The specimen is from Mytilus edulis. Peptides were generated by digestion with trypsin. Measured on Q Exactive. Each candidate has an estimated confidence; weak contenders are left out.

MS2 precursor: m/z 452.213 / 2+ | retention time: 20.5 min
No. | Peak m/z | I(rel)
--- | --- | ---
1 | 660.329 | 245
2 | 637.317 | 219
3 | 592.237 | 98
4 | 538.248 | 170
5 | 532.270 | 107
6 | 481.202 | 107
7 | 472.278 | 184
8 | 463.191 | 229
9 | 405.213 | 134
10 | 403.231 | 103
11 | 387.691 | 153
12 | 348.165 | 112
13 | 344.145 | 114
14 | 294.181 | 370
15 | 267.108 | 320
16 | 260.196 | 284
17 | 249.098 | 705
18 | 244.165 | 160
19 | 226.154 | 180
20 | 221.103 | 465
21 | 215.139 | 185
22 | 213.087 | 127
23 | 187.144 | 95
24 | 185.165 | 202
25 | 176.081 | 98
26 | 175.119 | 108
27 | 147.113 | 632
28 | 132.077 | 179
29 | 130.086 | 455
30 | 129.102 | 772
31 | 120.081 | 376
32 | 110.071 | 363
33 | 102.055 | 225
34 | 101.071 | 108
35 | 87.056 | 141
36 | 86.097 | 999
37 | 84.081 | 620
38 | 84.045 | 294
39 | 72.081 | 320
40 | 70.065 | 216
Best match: EHVDEFK (almost certain, 99%)
Cleavages seen: 6 of 6; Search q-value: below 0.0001; Protein match: UTP--glucose-1-phosphate uridylyltransferase (MEDL_63916, A0A8S3VF90); Position in protein: 255-261; Taxon: Mytilus edulis; Measured neutral mass: 902.411 Da; Order not shown by the fragments: none
Annotation:
- immonium V, 72.08
- immonium E-H2O, 84.05
- immonium K-NH3, 84.08
- a1, 102.06
- immonium H, 110.07
- immonium F, 120.08
- y1-H2O, 129.10
- y1-NH3, 130.09
- y1, 147.11
- b2-H2O, 249.10
- b2, 267.11
- y2, 294.18
- int VDE, 344.15
- b3-H2O, 348.17
- y6++, 387.69
- y3-H2O, 405.21
- b4-H2O, 463.19
- b4, 481.20
- y4, 538.25
- b5-H2O, 592.24
- y5, 637.32